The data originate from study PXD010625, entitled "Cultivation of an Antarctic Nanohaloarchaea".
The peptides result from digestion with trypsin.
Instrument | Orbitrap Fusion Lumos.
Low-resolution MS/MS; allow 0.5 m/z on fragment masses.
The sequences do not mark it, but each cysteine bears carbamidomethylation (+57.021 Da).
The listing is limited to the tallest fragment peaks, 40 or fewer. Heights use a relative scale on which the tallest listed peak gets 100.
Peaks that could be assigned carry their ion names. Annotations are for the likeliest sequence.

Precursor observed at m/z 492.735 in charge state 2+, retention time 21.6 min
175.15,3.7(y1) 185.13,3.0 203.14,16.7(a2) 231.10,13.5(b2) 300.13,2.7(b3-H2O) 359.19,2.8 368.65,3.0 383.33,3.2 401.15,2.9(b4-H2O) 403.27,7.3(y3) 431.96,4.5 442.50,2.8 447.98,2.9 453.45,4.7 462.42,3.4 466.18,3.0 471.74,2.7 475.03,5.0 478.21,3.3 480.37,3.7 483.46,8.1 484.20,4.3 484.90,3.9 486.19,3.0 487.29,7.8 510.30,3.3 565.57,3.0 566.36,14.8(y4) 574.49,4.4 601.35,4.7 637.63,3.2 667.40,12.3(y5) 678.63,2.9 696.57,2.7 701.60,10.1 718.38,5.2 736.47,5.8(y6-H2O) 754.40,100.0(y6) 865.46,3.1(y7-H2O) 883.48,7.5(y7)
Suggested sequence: TESTYVER (99%)
Molecular formula: C41H65N11O17
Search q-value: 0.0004